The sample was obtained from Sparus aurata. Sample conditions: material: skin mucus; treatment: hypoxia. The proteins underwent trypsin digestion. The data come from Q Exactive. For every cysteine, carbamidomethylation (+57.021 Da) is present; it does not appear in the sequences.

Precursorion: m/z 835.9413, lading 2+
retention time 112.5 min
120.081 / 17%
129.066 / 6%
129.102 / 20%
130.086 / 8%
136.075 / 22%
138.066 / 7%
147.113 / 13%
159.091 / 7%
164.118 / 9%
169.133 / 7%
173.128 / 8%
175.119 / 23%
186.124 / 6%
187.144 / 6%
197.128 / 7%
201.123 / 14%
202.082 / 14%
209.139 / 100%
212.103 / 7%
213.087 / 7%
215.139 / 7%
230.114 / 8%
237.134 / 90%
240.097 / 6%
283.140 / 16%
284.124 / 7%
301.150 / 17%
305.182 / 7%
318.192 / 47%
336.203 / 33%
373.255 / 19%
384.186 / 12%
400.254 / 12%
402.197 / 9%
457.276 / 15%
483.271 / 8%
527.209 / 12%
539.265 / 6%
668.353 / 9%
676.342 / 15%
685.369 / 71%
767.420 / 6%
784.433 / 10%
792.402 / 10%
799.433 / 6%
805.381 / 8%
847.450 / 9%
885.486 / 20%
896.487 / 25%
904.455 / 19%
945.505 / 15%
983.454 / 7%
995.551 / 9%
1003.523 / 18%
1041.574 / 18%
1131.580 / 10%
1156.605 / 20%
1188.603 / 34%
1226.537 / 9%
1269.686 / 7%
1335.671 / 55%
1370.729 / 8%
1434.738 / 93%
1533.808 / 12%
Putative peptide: NSVTLDGVTVPMGPGVK (99%)
Formula: C72H123N19O24S; Calculated monoisotopic mass: 1669.8709 Da; Precursor error: -1.7 ppm; Matched intensity: 27%; Bond coverage: 11 of 16; Protein match: Poly [ADP-ribose] polymerase (PARP2, A0A671WGA3); Organism: Sparus aurata; Residues the ladder does not order: N1-S2, G7-V8, P11-M12, P14-V16
Peak assignments: 129.102 [y1-H2O], 130.086 [y1-NH3], 147.113 [y1], 202.082 [b2], 212.103 [int GPG], 283.140 [b3-H2O], 284.124 [b3-NH3], 301.150 [b3], 384.186 [b4-H2O], 400.254 [y4], 402.197 [b4], 457.276 [y5], 539.265 [int PMGPGV], 685.369 [y7], 784.433 [y8], 885.486 [y9], 1041.574 [y11], 1156.605 [y12], 1269.686 [y13], 1370.729 [y14]